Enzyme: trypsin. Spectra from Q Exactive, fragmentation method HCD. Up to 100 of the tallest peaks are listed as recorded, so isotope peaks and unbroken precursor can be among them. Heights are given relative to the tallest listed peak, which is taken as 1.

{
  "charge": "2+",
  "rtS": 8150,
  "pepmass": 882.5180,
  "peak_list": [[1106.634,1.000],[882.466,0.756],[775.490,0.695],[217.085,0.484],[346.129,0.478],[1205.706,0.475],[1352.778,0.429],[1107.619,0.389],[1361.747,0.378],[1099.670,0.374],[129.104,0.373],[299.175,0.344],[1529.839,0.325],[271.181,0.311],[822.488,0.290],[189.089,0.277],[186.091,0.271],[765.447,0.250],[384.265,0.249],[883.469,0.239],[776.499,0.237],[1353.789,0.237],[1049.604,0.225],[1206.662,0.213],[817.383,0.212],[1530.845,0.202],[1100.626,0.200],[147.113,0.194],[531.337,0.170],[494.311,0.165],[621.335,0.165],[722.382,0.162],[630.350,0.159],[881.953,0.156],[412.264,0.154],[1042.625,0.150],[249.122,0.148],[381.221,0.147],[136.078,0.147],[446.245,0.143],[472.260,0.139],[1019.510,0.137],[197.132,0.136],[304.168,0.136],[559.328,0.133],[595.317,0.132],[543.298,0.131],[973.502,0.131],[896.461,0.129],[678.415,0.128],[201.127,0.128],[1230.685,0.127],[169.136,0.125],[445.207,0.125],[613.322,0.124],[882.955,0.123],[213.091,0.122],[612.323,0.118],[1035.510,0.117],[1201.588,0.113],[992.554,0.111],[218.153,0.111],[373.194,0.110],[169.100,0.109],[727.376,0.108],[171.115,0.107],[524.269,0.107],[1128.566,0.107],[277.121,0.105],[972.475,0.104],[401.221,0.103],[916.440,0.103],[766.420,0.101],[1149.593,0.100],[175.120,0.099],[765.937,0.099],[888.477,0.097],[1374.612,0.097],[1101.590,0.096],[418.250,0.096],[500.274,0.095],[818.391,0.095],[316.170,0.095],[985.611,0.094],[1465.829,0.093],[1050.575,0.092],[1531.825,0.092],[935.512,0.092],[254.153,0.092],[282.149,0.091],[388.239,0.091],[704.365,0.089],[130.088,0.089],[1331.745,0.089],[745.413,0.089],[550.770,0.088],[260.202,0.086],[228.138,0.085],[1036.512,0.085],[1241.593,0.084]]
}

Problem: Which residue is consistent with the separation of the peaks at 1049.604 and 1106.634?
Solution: Between the peaks lies a gap of 57.030, matching glycine (G), for which the residue mass is 57.021.

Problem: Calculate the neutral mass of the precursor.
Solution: That works out to 1763.021 Da: (m/z − 1.00728) × 2.

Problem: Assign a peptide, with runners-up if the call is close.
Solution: GAGLLFVGGGIGGTILYAK
Match confidence: 99%
Alternatives: none close

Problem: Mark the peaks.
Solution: 1106.634 y12, 1205.706 y13, 1352.778 y14, 129.104 y1-H2O, 299.175 b4, 271.181 a4, 822.488 y8, 186.091 b3, 765.447 y7, 384.265 a5, 1353.789 y14 13C, 1049.604 y11, 147.113 y1, 531.337 a6, 494.311 y4, 412.264 b5, 381.221 y3, 136.078 imm(Y), 304.168 internal-FVG, 559.328 b6, 201.127 y2-NH3, 218.153 y2, 1465.829 y15, 130.088 y1-NH3, 228.138 internal-GGI